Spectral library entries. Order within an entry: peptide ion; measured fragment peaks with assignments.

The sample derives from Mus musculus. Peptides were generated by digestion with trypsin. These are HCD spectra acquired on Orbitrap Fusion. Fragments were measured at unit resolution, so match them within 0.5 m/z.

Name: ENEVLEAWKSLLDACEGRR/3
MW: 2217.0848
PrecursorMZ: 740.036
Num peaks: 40
129.11 5
136.06 11
175.15 11 y1
199.14 5
201.14 10
226.06 11 b2-H2O
244.10 9 b2
314.54 5
327.14 6
338.12 7
346.20 8 y6 2+
355.15 16 b3-H2O
373.13 17 b3
454.24 10 b4-H2O
560.46 7 y10 2+
583.15 10 y15 3+
616.28 9 y16 3+
624.50 7 y11 2+
628.37 13
629.34 11
659.29 7 y17 3+
691.36 8 y6
717.54 19 y12 2+
728.70 10
734.50 52
753.08 35 y13 2+
754.04 11
808.57 8 y14-H2O 2+
817.68 52 y14 2+
818.53 19
866.07 6
874.20 100 y15 2+
875.08 28
910.21 5
923.74 41 y16 2+
924.61 16
979.38 7
988.22 29 y17 2+
989.12 10
1050.63 6
Est. probability: 99%

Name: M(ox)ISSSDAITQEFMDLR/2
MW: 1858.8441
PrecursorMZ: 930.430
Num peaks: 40
129.14 23
169.14 28
173.10 25
175.07 21 y1
187.19 35
197.09 20
201.09 27
233.11 92 a2
243.06 16 b2-H2O
261.10 60 b2
288.21 48 y2
348.19 21 b3
403.22 17 y3
628.31 15
681.47 33 y5
708.30 15 b7
728.45 44
729.42 38
730.37 24
810.41 21 y6
924.56 34
925.58 37
926.50 24
938.45 26 y7
1000.13 18
1023.47 16
1024.67 16
1039.52 100 y8
1040.53 35 y8 isotope
1152.62 43 y9
1153.59 18 y9 isotope
1184.16 16
1216.54 49
1217.65 31
1223.64 30 y10
1224.64 19 y10 isotope
1237.75 19
1338.69 27 y11
1339.60 17 y11 isotope
1425.63 23 y12
Est. probability: 99%